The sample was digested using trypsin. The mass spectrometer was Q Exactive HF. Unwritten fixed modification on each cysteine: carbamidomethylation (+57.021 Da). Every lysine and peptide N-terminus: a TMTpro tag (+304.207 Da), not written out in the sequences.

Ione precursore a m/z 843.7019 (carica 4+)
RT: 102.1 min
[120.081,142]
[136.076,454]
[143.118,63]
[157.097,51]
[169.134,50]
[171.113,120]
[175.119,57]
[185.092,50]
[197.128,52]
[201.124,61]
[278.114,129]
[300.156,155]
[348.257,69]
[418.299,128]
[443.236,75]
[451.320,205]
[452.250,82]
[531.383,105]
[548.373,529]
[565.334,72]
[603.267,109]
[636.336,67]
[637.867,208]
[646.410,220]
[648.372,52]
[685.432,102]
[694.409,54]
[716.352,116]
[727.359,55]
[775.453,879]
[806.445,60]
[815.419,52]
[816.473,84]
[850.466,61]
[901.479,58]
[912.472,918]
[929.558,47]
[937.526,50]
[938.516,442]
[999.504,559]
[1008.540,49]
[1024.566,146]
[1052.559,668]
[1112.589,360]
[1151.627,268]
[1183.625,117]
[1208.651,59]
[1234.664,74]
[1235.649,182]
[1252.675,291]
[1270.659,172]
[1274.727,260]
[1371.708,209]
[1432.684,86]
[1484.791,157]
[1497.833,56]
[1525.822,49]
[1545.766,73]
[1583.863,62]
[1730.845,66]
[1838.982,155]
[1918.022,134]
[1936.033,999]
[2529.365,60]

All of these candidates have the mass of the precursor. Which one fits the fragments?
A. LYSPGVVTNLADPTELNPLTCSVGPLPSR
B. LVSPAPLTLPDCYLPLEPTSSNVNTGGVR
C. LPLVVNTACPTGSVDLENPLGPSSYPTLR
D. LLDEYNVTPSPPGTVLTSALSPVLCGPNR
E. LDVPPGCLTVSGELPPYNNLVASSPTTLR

The answer is D. The b and y ion matches total 2 for A, 2 for B, 2 for C, 23 for D and 4 for E.

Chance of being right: 99%
Annotation:
Imm-Y	136.08
PS-CO internal	157.10
PV-CO internal	169.13
y1	175.12
PS internal	185.09
PV internal	197.13
VT internal	201.12
YN internal	278.11
b1	418.30
y4	443.24
PPGTV internal	452.25
b2	531.38
PPGTVL internal	565.33
y5	603.27
b3	646.41
y6	716.35
b4	775.45
y7	815.42
y8	912.47
b5	938.52
y9	999.50
a6	1024.57
b6	1052.56
y10	1112.59
b7	1151.63
y11	1183.63
b8-H2O	1234.66
b8-NH3	1235.65
b8	1252.68
y12	1270.66
y13	1371.71
y14	1484.79
y15	1583.86
y18	1838.98
y19-H2O	1918.02
y19	1936.03